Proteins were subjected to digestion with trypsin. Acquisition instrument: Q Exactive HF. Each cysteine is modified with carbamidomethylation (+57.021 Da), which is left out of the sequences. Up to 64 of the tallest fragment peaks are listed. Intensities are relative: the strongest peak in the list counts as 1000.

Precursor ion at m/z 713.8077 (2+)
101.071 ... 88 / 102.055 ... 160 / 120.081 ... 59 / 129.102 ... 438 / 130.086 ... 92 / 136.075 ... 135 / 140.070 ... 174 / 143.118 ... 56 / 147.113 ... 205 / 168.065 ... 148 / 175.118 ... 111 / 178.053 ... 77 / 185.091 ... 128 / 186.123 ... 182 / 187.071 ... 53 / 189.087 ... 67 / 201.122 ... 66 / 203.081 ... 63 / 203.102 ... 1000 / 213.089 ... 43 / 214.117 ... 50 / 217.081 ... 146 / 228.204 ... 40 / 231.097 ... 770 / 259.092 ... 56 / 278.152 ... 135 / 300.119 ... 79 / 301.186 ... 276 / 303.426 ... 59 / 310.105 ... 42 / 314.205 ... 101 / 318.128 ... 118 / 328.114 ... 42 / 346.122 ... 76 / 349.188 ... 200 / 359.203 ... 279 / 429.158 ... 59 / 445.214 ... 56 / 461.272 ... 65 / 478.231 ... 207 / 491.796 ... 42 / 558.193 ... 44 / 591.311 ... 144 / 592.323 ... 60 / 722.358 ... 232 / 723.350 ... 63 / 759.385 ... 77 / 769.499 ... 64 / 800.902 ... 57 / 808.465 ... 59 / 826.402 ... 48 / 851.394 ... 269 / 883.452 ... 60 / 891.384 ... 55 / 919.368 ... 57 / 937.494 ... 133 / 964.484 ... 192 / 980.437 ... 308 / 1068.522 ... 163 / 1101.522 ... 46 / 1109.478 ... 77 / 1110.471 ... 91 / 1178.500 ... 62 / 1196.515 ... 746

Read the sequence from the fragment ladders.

Converting the precursor at m/z 713.8077 (2+) to neutral mass gives 1425.601 Da.

y ladder, starting at 19.018 for water plus a proton, read from the C-terminus:
y1 147.113: +128.095 = K
y2 278.152: +131.039 = M
y3 349.188: +71.036 = A
y4 478.231: +129.043 = E
y5 591.311: +113.080 = L/I
y6 722.358: +131.047 = M
y7 851.394: +129.036 = E
y8 980.437: +129.043 = E
y9 1109.478: +129.041 = E
y10 1196.515: +87.037 = S
Taking the last y ion from MH+ leaves 230.09 = a mass that would fit E + T, or M + V

Reading the b ions from the N-terminus, with a proton (1.007) as the start:
b2 231.097: +230.090 = a mass that would fit E + T, or M + V
b3 318.128: +87.031 = S

Putting the steps together: [230.090 Da]SEEEMLEAMK. This is not a full sequence. Leu and Ile weigh the same, so both are written L.

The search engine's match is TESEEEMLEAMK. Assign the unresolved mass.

Gap 230.090 -> TE (230.090)
The whole peptide comes to 1425.600 Da, against 1425.601 measured.

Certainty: secure, 99%
Fragment matches: immonium E = 102.06 | y1-H2O+ = 129.10 | y1-NH3+ = 130.09 | y1+ = 147.11 | int. ES-CO = 189.09 | a2+ = 203.10 | b2-H2O+ = 213.09 | int. ES = 217.08 | b2+ = 231.10 | int. EE = 259.09 | y2+ = 278.15 | b3-H2O+ = 300.12 | b3+ = 318.13 | int. ESE-H2O = 328.11 | int. ESE = 346.12 | y3+ = 349.19 | b4-H2O+ = 429.16 | y4+ = 478.23 | y5+ = 591.31 | y6+ = 722.36 | y7+ = 851.39 | y8+ = 980.44 | y9+ = 1109.48 | y9+ iso1 = 1110.47 | y10-H2O+ = 1178.50 | y10+ = 1196.52